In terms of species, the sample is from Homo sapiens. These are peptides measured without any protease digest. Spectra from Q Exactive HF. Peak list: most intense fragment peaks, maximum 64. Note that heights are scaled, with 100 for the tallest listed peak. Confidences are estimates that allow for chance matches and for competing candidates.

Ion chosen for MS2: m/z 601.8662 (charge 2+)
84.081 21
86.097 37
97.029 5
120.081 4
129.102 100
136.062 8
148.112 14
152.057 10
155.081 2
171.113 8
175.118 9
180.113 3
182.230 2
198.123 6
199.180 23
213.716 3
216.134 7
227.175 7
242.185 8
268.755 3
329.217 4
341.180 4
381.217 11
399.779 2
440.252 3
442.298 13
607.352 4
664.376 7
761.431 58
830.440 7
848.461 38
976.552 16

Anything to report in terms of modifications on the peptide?
No modification to report.

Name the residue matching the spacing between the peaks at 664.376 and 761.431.
The peaks are 97.055 apart, matching proline (P) with residue mass 97.053.

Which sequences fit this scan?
{"ILKSPGSVVFR": "99%"}

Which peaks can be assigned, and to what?
ion	m/z
y1	175.118
y5	607.352
y6	664.376
y7	761.431
y7²⁺	381.217
y8	848.461
y9	976.552
b2	227.175
b4	442.298
y8-H2O	830.440
a2	199.180
internal PG	155.081
internal KS-H2O	198.123
internal KS	216.134
internal LK	242.185
internal LKS	329.217
internal PGSV	341.180
internal PGSVV	440.252
immonium K-NH3	84.081
immonium L/I	86.097
immonium F	120.081

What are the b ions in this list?
b2 and b4.

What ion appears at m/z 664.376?
m/z: 664.376 | Ion: y6 | Description: the last 6 residues (GSVVFR), charge 1+